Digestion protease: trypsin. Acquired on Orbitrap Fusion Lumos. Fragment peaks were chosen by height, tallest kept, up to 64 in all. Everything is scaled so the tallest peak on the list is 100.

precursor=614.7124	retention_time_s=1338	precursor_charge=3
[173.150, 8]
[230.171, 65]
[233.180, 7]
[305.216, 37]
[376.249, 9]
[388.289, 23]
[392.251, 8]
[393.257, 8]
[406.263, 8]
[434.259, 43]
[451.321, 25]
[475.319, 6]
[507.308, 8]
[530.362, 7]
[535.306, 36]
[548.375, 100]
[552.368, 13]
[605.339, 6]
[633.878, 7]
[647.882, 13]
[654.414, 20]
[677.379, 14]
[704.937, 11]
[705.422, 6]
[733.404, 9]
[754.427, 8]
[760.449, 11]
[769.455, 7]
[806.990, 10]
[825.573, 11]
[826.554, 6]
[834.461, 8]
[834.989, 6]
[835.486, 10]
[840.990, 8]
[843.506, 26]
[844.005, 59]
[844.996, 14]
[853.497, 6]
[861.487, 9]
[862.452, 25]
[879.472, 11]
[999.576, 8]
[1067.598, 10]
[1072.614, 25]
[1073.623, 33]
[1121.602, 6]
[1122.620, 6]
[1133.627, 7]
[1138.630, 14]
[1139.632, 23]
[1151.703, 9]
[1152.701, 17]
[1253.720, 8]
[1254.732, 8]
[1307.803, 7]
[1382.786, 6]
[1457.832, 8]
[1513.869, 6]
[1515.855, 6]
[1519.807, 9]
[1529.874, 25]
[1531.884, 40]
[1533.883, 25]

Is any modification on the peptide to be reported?
Yes, report a TMTpro tag on the N-terminus, a TMTpro tag on K6 and a TMTpro tag on K8.

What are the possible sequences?
[+304.2071]-ETPTEK[+304.2071]PK[+304.2071]
Match confidence: 0.99
Next best: none in contention

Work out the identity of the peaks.
tag ion 305.216 | a1 406.263 | b1 434.259 | y1 451.321 | a2 507.308 | y2-H2O 530.362 | b2 535.306 | y2 548.375 | b6++ 647.882 | y6++ 654.414 | y7++ 704.937 | b4 733.404 | int(PTEK[+304.2071]) 760.449 | a5 834.461 | b5 862.452